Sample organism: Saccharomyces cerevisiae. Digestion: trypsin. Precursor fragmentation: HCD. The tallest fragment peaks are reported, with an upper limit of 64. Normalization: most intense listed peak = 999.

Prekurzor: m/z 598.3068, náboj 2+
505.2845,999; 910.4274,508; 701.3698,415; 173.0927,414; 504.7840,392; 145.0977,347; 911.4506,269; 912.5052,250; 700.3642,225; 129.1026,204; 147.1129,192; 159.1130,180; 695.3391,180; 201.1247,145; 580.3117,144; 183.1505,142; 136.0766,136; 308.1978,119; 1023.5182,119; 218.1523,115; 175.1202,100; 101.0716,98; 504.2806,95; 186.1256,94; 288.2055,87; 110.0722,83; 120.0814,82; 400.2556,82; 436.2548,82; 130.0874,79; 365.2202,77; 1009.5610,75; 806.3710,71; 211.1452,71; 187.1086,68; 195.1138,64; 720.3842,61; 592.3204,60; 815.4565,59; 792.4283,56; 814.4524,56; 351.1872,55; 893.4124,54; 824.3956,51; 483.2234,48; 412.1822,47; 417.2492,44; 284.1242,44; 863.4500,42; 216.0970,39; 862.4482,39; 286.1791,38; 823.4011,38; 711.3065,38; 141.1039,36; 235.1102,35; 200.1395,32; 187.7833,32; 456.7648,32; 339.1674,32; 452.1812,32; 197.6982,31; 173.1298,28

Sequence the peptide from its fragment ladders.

Given a precursor m/z of 598.3068 and a charge of 2+, the neutral mass equals 1194.599 Da.

y series, C-terminal end first, starting from the mass of water plus a proton (19.018):
y1 147.1129: +128.0951 = K
y2 218.1523: +71.0394 = A
y3 365.2202: +147.0679 = F
y4 436.2548: +71.0346 = A
y6 580.3117: +144.0569 = a gap consistent with G + S
y7 695.3391: +115.0274 = D
y8 823.4011: +128.0620 = Q
y9 910.4274: +87.0263 = S
y10 1023.5182: +113.0908 = L/I
Step from the last y ion to MH+: 172.09 = a gap consistent with A + T

We read the b series from the N-terminus, starting from a proton (1.007):
b2 173.0927: +172.0854 = a gap consistent with A + T
b3 286.1791: +113.0864 = L/I

What the steps support is [172.0854]LSQD[144.0569]AFAK; they leave the rest open. L = Leu or Ile.

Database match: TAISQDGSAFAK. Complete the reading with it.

The gap of 172.0854 is TA, calculated 172.085.
The gap of 144.0569 is GS, calculated 144.053.
Its calculated mass is 1194.588 Da, and the precursor gives 1194.599.

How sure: 0.99
Annotated peaks: {"101.0716": "imm(Q)", "120.0814": "imm(F)", "129.1026": "y1-H2O", "130.0874": "y1-NH3", "145.0977": "a2", "147.1129": "y1", "173.0927": "b2", "200.1395": "y2-H2O", "201.1247": "y2-NH3", "216.0970": "int. SQ", "218.1523": "y2", "286.1791": "b3", "339.1674": "y7-H2O++", "365.2202": "y3", "436.2548": "y4", "505.2845": "y5-H2O", "580.3117": "y6", "695.3391": "y7", "806.3710": "y8-NH3", "823.4011": "y8", "893.4124": "y9-NH3", "910.4274": "y9", "1023.5182": "y10"}